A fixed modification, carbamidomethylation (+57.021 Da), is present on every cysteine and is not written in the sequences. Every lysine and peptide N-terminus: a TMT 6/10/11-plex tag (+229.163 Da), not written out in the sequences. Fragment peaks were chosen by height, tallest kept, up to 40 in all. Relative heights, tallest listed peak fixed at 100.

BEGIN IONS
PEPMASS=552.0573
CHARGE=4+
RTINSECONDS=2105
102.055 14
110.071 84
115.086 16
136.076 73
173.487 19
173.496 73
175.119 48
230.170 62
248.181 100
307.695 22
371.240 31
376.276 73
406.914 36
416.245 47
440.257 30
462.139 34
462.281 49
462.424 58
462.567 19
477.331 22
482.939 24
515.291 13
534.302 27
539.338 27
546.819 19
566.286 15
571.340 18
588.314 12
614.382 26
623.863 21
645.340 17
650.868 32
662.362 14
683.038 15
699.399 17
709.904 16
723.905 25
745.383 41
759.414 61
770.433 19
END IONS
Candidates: {"RLDERPIHAEPQYPVR": 0.90}
Modifications: only the fixed ones; Calculated mass: 2204.2017 Da; Share of listed intensity explained: 48%; Precursor neutral mass: 2204.200 Da; Stretches of unproven order: R1-D3, E4-H8, A9-E10, P14-V15
Peak annotations: 102.055 = imm. E, 110.071 = imm. H, 136.076 = imm. Y, 175.119 = y1, 230.170 = whole tag, 307.695 = b3 2+, 371.240 = y3, 416.245 = b8 3+, 482.939 = b10 3+, 515.291 = b11 3+, 534.302 = y4, 546.819 = b7-NH3 2+, 614.382 = b3, 623.863 = b8 2+, 645.340 = y5-NH3, 650.868 = b9-NH3 2+, 662.362 = y5, 723.905 = b10 2+, 759.414 = y6

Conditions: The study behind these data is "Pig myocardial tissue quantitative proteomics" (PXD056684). The sample is from Sus scrofa domesticus. Myocardial proteins were digested with trypsin on 30K filters and labelled with TMT10plex. Peptides were separated on a 50 cm C18 nano-column with a 300 min gradient and analysed on an Orbitrap Fusion by DDA with HCD fragmentation. The sample: strain: Large White; material: myocardial tissue. Proteins were cut into peptides with trypsin. The fragmentation method was HCD, and the measurements were made on Orbitrap Fusion.